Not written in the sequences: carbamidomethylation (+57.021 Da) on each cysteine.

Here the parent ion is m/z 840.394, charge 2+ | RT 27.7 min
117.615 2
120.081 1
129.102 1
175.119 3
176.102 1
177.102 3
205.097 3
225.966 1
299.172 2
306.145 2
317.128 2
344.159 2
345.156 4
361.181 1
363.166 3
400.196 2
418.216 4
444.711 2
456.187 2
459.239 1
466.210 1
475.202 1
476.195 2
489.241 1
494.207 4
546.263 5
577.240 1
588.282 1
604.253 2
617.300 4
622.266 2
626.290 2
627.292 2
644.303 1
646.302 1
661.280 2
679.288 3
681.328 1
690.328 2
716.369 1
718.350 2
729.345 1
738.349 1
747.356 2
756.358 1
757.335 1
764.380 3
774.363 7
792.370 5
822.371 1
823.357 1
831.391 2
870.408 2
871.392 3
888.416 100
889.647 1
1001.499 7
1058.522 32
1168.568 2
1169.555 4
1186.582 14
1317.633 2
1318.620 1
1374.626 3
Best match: GFTGMQGLP(ox)GTAGGAGER
Confidence: firm
Alternative assignments: none close
Modifications: oxidation on P9; Formula: C69H110N22O25S; Cleavages seen: 13 of 17; Organism: Scophthalmus maximus; Precursor neutral mass: 1678.773 Da; Residues the ladder does not order: G1-F2, P9-G10, G14-A15, G16-E17
What each peak is: 888.416 [y10]; 1058.522 [y12]; 1186.582 [y13]; 1001.499 [y11]; 774.363 [b8-H2O]; 546.263 [y6]; 792.370 [b8]; 617.300 [y7]; 1169.555 [y13-NH3]; 345.156 [b4-H2O]; 494.207 [b5]; 175.119 [y1]; 764.380 [a8]; 363.166 [b4]; 205.097 [b2]; 679.288 [b7]; 177.102 [a2]; 871.392 [y10-NH3]; 831.391 [precursor-H2O^2]; 718.350 [y8]; 1317.633 [y14]; 306.145 [b3]; 299.172 [int. QGL]; 604.253 [b6-H2O]; 444.711 [y10^2]; 476.195 [b5-H2O]; 622.266 [b6]; 870.408 [y10-H2O]; 344.159 [y3-NH3]; 317.128 [int. GMQ]; 1168.568 [y13-H2O]; 661.280 [b7-H2O]; 120.081 [F immonium]; 466.210 [a5]; 361.181 [y3]; 729.345 [y16-H2O^2]; 738.349 [y16^2]; 489.241 [y5]

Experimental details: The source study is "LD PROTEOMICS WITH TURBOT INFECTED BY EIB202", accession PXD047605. The specimen is from Scophthalmus maximus. Conditions of this sample: material: liver lipid droplets; time: 48 hours post-injection; treatment: PBS injection (control). The protein sample was treated with trypsin for digestion. Instrument: Q Exactive HF (fragmentation by HCD).